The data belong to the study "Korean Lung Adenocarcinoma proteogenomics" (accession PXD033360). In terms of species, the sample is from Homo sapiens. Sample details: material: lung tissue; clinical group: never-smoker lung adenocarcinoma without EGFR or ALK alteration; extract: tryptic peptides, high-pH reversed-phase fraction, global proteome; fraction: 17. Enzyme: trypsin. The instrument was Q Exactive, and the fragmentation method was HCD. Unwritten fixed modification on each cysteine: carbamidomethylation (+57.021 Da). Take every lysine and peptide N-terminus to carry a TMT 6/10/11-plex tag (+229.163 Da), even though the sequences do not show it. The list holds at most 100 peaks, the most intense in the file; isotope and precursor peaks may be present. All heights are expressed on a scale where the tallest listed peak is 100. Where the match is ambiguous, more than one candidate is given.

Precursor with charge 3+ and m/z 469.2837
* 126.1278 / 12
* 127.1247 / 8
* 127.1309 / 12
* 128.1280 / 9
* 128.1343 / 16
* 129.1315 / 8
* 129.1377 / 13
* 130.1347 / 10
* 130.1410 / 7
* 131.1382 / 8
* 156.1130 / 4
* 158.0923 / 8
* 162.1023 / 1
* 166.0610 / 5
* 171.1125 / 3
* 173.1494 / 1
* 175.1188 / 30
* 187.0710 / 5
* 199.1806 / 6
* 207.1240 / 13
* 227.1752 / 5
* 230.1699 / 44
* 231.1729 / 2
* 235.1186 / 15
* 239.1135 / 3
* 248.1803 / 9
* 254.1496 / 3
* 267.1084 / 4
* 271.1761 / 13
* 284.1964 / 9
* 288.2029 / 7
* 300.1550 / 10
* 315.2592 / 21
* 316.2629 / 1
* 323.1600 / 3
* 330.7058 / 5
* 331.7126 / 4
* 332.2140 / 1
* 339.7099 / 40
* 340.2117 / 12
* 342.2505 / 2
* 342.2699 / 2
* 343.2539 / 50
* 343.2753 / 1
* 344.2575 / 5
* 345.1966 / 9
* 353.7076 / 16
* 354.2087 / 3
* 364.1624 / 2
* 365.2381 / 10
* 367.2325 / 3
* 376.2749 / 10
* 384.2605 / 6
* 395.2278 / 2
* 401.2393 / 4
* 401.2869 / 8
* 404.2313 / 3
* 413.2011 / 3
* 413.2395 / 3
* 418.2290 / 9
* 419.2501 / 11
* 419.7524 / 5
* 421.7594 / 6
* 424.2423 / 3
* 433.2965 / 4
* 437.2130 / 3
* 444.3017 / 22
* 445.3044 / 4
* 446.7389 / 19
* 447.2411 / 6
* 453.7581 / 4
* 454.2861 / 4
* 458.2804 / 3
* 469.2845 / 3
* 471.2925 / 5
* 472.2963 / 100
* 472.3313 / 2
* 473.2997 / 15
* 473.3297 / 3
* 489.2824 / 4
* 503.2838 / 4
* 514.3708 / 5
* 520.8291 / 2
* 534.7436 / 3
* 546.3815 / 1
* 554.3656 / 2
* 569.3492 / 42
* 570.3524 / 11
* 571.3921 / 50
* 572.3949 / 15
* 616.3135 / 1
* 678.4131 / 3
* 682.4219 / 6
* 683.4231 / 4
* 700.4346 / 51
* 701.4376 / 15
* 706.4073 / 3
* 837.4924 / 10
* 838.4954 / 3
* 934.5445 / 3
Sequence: LEPHEGLLLR, probability 99%
Modified residues: only the fixed ones | Theoretical neutral mass: 1404.8292 Da | Bonds covered: 9 of 9 | Protein: Amino acid transporter heavy chain SLC3A2 (SLC3A2, P08195) | Position in protein: 616-625
Interpreted peaks:
| m/z | ion |
|---|---|
| 175.1188 | y1+ |
| 288.2029 | y2+ |
| 401.2869 | y3+ |
| 514.3708 | y4+ |
| 571.3921 | y5+ |
| 700.4346 | y6+ |
| 837.4924 | y7+ |
| 419.2501 | y7++ |
| 934.5445 | y8+ |
| 343.2539 | b1+ |
| 472.2963 | b2+ |
| 569.3492 | b3+ |
| 706.4073 | b4+ |
| 353.7076 | b4++ |
| 418.2290 | b5++ |
| 446.7389 | b6++ |
| 503.2838 | b7++ |
| 158.0923 | y1-NH3+ |
| 271.1761 | y2-NH3+ |
| 384.2605 | y3-NH3+ |
| 554.3656 | y5-NH3+ |
| 682.4219 | y6-H2O+ |
| 454.2861 | b2-H2O+ |
| 315.2592 | a1+ |
| 444.3017 | a2+ |
| 678.4131 | a4+ |
| 469.2845 | p+++ |
| 171.1125 | int(GL) |
| 187.0710 | int(EG) |
| 199.1806 | int(LL-CO) |
| 207.1240 | int(PH-CO) |
| 227.1752 | int(LL) |
| 235.1186 | int(PH) |
| 239.1135 | int(HE-CO) |
| 267.1084 | int(HE) |
| 284.1964 | int(GLL) |
| 300.1550 | int(EGL) |
| 364.1624 | int(EPH) |
| 413.2395 | int(EGLL) |
| 437.2130 | int(HEGL) |
| 230.1699 | tag ion |
| 126.1278 | reporter ion |
| 127.1247 | reporter ion |
| 127.1309 | reporter ion |
| 128.1280 | reporter ion |
| 128.1343 | reporter ion |
| 129.1315 | reporter ion |
| 129.1377 | reporter ion |
| 130.1347 | reporter ion |
| 130.1410 | reporter ion |
| 131.1382 | reporter ion |
| 231.1729 | tag ion M+1 |
| 316.2629 | a1+ M+1 |
| 344.2575 | b1+ M+1 |
| 354.2087 | b4++ M+1 |
| 419.7524 | y7++ M+1 |
| 445.3044 | a2+ M+1 |
| 447.2411 | b6++ M+1 |
| 473.2997 | b2+ M+1 |
| 570.3524 | b3+ M+1 |
| 572.3949 | y5+ M+1 |
| 683.4231 | y6-H2O+ M+1 |
| 701.4376 | y6+ M+1 |
| 838.4954 | y7+ M+1 |